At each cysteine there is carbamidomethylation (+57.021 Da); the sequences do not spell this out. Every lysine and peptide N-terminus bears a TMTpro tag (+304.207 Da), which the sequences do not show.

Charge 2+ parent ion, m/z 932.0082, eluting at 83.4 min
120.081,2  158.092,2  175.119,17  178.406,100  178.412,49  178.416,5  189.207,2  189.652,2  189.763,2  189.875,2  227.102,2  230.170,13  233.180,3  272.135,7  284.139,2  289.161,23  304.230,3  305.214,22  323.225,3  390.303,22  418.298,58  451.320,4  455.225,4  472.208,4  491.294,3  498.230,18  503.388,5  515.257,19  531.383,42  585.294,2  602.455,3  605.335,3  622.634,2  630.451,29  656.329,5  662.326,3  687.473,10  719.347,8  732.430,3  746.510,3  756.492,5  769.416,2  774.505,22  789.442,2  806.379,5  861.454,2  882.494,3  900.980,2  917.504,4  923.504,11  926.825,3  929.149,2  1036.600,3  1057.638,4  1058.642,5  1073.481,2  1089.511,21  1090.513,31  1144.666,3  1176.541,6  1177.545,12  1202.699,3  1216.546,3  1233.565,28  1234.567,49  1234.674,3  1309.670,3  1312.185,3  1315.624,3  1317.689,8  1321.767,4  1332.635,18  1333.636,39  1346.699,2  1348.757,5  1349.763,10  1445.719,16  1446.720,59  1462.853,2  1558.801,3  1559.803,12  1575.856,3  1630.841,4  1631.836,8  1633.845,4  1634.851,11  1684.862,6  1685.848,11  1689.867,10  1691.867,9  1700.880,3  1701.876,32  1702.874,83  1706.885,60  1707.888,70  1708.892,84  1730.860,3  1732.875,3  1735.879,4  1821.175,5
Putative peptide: LLVGSPWSGFPENR
Probability correct: 99%
Modified residues: only the fixed ones | Molecular formula: C80[13C]7H132N20[15N]2O23 | Theoretical neutral mass: 1862.0011 Da | Mass error: +0.4 ppm | Matched intensity: 32% | Cleavages seen: 11 of 13 | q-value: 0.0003 | Order not shown by the fragments: P6-W7, P11-E12
Labelled peaks: imm F 120.08, y(1)-NH3 158.09, y(1) 175.12, y(2)-NH3 272.14, y(2) 289.16, whole tag 305.21, a(1) 390.30, b(1) 418.30, y(4)-NH3 498.23, a(2) 503.39, y(4) 515.26, b(2) 531.38, a(3) 602.46, b(3) 630.45, y(5) 662.33, b(4) 687.47, y(6) 719.35, a(5) 746.51, b(5)-H2O 756.49, b(5) 774.51, y(7) 806.38, b(7) 1057.64, b(7) isotope 1058.64, y(9) 1089.51, b(8) 1144.67, y(10) 1176.54, y(11)-NH3 1216.55, y(11) 1233.57, y(12) 1332.64, b(10) 1348.76, y(13) 1445.72

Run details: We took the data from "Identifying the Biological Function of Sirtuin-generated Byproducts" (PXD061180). Organism of origin: Homo sapiens. The sample: strain: HCT116; material: cell lysate; extract: soluble fraction after 48-58 °C heat gradient; multiplexed treatments: water control, O-acetyl-ADP-ribose, ADP-ribose, nicotinamide, NAD, AMP (1 mM each). The digestion used trypsin. Run on Orbitrap Fusion Lumos, fragmented with HCD.